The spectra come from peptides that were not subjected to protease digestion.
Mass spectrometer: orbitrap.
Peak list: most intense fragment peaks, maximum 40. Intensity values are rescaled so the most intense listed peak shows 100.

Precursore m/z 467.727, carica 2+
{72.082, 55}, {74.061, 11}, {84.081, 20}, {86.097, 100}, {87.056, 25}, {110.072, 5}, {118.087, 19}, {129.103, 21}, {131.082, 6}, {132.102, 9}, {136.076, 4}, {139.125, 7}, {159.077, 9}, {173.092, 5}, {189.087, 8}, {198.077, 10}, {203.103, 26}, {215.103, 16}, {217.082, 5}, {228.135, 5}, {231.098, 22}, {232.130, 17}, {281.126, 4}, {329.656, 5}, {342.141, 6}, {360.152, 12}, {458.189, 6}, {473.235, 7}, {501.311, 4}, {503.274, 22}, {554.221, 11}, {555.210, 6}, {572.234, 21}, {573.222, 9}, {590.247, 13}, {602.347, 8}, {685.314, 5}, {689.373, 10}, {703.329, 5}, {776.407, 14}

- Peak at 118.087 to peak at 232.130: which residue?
  The interval measures 114.043 and matches asparagine (N), residue mass 114.043.

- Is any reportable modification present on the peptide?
  Negative.

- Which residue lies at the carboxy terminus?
  V, that is, valine.

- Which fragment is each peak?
  y1 = 118.09, y2 = 232.13, b2 = 231.10, b6 = 590.25, b7 = 703.33, y2-NH3 = 215.10, b5-H2O = 458.19, b6-H2O = 572.23, b6-NH3 = 573.22, b7-H2O = 685.31, a1 = 74.06, a2 = 203.10, TG-CO internal = 131.08, TG internal = 159.08, NI internal = 228.14, TGSN internal = 360.15, Imm-V = 72.08, Imm-L/I = 86.10, Imm-N = 87.06

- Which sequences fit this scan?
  {"TETGSNINV": "99%"}